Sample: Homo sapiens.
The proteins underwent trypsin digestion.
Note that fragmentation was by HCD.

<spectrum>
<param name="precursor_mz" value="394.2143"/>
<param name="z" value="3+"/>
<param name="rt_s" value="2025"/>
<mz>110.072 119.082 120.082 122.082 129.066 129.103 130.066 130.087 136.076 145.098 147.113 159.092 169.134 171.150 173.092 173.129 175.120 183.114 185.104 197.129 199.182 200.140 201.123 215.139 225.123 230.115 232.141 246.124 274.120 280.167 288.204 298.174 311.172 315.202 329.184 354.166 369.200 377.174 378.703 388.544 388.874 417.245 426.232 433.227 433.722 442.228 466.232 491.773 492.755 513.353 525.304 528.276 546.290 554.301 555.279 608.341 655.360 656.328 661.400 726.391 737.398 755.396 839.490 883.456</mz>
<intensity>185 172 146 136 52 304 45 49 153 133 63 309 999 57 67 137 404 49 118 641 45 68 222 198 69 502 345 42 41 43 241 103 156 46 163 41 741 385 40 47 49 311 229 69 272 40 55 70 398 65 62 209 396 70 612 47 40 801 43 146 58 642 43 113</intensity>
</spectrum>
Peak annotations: 175.120 -> y1, 232.141 -> y2, 369.200 -> y3, 185.104 -> y3++, 555.279 -> y4, 656.328 -> y5, 755.396 -> y6, 883.456 -> y7, 442.228 -> y7++, 492.755 -> y8++, 197.129 -> b2, 298.174 -> b3, 426.232 -> b4, 525.304 -> b5, 433.227 -> y7-H2O++, 433.722 -> y7-NH3++, 280.167 -> b3-H2O, 608.341 -> b6-H2O, 169.134 -> a2, 173.129 -> internal VT-CO, 183.114 -> internal VT-H2O, 201.123 -> internal VT, 230.115 -> internal TQ, 311.172 -> internal VTQ-H2O, 329.184 -> internal VTQ, 110.072 -> imm H, 159.092 -> imm W
Possible sequences:
1. PVTQVTWHGR (firm, 99%)
Formula: C53H81N17O14
Bond coverage: 8 of 9
Protein's organism: Homo sapiens